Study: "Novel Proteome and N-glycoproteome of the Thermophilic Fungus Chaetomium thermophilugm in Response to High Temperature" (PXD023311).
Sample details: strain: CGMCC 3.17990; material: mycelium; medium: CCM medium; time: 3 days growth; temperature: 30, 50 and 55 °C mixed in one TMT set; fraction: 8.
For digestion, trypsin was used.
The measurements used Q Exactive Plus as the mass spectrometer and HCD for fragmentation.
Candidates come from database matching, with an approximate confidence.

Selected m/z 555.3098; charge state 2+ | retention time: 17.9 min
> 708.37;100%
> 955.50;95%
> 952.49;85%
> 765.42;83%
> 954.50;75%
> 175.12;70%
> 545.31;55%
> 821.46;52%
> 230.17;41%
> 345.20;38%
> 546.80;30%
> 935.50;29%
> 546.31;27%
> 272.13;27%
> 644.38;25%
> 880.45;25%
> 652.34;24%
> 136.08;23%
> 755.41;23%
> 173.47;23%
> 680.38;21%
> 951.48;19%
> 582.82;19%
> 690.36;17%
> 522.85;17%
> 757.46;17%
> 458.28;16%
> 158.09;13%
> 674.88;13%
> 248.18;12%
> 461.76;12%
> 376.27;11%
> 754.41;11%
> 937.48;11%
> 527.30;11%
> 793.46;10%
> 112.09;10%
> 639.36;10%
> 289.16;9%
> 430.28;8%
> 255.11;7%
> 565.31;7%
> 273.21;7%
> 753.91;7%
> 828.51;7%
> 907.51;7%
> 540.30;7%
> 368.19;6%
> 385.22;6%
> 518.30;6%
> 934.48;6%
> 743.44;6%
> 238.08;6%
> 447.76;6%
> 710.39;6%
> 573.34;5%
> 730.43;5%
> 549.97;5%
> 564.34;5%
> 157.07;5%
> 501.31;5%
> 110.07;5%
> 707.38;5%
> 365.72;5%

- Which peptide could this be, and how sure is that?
  1. [TMT6plex]-DLSYLNR (near certain)

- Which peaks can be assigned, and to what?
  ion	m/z
b4	708.37
y6	765.42
y1	175.12
b3	545.31
b5	821.46
tag ion	230.17
b1	345.20
parent-NH3^2	546.80
b6	935.50
parent-H2O^2	546.31
y2-NH3	272.13
y5	652.34
imm Y	136.08
a4	680.38
b4-H2O	690.36
b2	458.28
y1-NH3	158.09
b3-H2O	527.30
a5	793.46
imm R-NH3	112.09
y2	289.16
a2	430.28
y4	565.31
a6	907.51
y3-NH3	385.22

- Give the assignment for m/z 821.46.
  That's b5 at m/z 821.46, in other words the first 5 residues (DLSYL), charge 1+.

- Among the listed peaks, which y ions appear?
  y1, y2, y4, y5 and y6.

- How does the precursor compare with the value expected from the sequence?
  The m/z should be 555.3113 in theory, so the error is -2.6 ppm.